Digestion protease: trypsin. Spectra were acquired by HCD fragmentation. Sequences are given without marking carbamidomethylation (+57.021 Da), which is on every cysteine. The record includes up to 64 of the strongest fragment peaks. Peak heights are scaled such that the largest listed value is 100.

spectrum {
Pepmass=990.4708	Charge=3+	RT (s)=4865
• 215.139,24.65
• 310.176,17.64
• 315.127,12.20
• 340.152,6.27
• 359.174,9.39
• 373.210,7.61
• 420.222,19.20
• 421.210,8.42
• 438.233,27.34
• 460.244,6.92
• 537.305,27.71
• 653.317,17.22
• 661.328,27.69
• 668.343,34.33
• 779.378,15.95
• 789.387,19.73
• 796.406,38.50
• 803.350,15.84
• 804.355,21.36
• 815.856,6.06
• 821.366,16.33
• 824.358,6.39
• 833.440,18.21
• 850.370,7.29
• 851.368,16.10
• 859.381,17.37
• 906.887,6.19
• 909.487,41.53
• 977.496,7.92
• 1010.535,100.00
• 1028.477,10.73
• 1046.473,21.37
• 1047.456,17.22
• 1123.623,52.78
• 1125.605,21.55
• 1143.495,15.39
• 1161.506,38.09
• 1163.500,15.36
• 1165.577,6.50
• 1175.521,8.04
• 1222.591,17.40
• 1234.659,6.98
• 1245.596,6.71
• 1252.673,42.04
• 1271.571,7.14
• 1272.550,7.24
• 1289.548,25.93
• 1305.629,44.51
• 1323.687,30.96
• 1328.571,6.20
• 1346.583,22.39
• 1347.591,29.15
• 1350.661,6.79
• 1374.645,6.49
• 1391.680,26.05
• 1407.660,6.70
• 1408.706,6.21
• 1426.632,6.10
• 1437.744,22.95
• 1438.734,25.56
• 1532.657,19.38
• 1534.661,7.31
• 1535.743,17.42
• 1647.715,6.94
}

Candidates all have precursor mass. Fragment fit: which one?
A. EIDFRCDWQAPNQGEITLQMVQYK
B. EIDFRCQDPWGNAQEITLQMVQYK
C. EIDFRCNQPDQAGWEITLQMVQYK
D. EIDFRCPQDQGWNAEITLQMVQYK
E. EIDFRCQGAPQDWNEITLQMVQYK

D = EIDFRCPQDQGWNAEITLQMVQYK. For the b and y ions, the match counts are 14 for A, 14 for B, 13 for C, 19 for D and 12 for E.

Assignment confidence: 0.99
Interpreted peaks:
a_2	215.139
y_2	310.176
b_3-H2O	340.152
QMV internal	359.174
y_3-H2O	420.222
y_3-NH3	421.210
y_3	438.233
y_4	537.305
b_5	661.328
y_5	668.343
y_6-NH3	779.378
y_6	796.406
b_6-H2O	803.350
b_6	821.366
b_14-H2O(2+)	850.370
b_14(2+)	859.381
y_7	909.487
y_8	1010.535
b_8-H2O	1028.477
b_8	1046.473
y_9	1123.623
b_9-H2O	1143.495
b_9	1161.506
y_10-H2O	1234.659
y_10	1252.673
b_10-H2O	1271.571
b_10-NH3	1272.550
b_10	1289.548
y_11	1323.687
b_11-H2O	1328.571
b_11	1346.583
b_11 13C	1347.591
y_12	1437.744
b_12	1532.657